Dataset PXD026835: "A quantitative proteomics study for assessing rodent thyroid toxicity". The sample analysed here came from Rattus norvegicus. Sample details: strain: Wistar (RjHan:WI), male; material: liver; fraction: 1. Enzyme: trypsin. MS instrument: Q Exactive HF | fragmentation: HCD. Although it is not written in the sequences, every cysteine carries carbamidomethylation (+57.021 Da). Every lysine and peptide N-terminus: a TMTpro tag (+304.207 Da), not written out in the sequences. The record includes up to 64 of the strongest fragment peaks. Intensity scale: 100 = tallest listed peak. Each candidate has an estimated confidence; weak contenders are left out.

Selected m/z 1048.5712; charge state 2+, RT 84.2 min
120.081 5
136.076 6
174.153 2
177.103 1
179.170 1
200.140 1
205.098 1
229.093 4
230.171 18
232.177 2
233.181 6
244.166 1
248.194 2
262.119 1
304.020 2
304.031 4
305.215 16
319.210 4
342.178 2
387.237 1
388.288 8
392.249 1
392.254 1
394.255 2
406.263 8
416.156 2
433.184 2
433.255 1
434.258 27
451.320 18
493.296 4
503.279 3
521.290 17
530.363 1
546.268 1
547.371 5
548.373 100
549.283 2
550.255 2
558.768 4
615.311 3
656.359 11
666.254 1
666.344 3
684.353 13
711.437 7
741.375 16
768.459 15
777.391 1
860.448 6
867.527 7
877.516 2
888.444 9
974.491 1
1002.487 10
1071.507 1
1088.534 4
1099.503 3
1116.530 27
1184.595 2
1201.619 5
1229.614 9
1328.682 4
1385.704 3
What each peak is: {"y1+ +K": 451.320, "y2+ +P": 548.373, "y3+ +Y": 711.437, "y4+ +G": 768.459, "y5+ +V": 867.527, "b1+ +E": 434.258, "b2+ +S": 521.290, "b3+ +Y": 684.353, "b4+ +G": 741.375, "b5+ +F": 888.444, "b6+ +N": 1002.487, "b7+ +N": 1116.530, "b8+ +I": 1229.614, "b9+ +V": 1328.682, "b10+ +G": 1385.704, "y2-H2O+": 530.363, "b2-H2O+": 503.279, "b3-H2O+": 666.344, "b7-NH3+": 1099.503, "a1+": 406.263, "a2+": 493.296, "a3+": 656.359, "a5+": 860.448, "a6+": 974.491, "a7+": 1088.534, "a8+": 1201.619, "internal GF-CO": 177.103, "internal GF": 205.098, "internal NN": 229.093, "internal FN": 262.119, "internal NNI": 342.178, "internal GFNN": 433.184, "immonium F": 120.081, "immonium Y": 136.076, "tag ion": 305.215}
Candidates, best first: {"ESYGFNNIVGYPK": "high"}
Modified residues: only the fixed ones | Molecular formula: C85[13C]14H148N18[15N]4O27 | Precursor error: +2.1 ppm | Bonds covered: 12 of 12 | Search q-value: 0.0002 | Protein match: Dimethylglycine dehydrogenase, mitochondrial (Dmgdh, Q63342) | Residues: 440-452 | Taxon: Rattus norvegicus | Precursor neutral mass: 2095.128 Da